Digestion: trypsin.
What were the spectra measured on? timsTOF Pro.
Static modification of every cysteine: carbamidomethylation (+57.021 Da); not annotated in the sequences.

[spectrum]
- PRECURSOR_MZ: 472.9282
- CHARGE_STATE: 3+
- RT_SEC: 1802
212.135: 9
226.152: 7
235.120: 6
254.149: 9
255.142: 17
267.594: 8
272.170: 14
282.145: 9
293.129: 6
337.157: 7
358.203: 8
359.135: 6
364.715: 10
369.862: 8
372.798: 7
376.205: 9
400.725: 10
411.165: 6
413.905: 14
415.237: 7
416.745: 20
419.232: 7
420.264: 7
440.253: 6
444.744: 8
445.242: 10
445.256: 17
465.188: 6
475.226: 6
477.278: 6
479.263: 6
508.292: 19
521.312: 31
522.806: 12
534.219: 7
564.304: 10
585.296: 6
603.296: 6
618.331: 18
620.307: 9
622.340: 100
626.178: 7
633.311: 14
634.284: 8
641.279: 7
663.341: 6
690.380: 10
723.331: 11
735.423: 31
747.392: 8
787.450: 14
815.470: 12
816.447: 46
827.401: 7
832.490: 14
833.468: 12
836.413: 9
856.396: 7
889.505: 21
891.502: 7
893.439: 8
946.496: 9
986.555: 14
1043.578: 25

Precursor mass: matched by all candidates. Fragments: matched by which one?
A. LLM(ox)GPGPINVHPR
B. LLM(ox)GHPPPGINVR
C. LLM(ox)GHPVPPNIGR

Choice A, LLM(ox)GPGPINVHPR.

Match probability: 90%
Peak identities:
255.142,y2-NH3
272.170,y2
416.745,y7^2+
445.256,y8^2+
479.263,int PGPIN
508.292,y4
521.312,b6-CH4SO
564.304,b11-H2O^2+
585.296,b6
622.340,y5
735.423,y6
832.490,y7
889.505,y8
986.555,y9
1043.578,y10